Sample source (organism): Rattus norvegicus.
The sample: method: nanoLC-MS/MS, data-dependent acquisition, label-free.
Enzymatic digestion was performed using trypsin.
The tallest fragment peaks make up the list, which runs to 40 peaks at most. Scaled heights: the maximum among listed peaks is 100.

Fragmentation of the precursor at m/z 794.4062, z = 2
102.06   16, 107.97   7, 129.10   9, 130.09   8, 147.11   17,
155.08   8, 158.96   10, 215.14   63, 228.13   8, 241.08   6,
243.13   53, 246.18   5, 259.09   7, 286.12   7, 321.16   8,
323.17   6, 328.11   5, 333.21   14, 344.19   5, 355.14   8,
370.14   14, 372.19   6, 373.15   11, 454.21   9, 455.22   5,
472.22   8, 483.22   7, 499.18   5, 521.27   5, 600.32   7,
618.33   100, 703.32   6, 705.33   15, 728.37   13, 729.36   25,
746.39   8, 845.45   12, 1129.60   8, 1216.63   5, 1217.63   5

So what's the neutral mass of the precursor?
First m/z − 1.00728, then × 2: 1586.798 Da.

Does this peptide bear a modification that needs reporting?
No, none.

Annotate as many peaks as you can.
147.11 [y1], 246.18 [y2], 333.21 [y3], 521.27 [y5], 618.33 [y6], 746.39 [y7], 845.45 [y8], 1129.60 [y12], 1216.63 [y13], 243.13 [b2], 129.10 [y1-H2O], 130.09 [y1-NH3], 600.32 [y6-H2O], 728.37 [y7-H2O], 729.36 [y7-NH3], 215.14 [a2], 155.08 [int PG], 228.13 [int VQ], 241.08 [int EE-H2O], 259.09 [int EE], 286.12 [int PGM], 373.15 [int PGMS], 472.22 [int PGMSV], 102.06 [Imm-E], 1217.63 [y13 isotope]

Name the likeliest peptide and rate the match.
  LEESGGGLVQPGMSVK	99%

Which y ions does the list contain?
y1, y2, y3, y5, y6, y7, y8, y12 and y13.

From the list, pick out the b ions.
b2.

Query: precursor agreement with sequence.
We calculate m/z 794.4060, so the error is +0.3 ppm.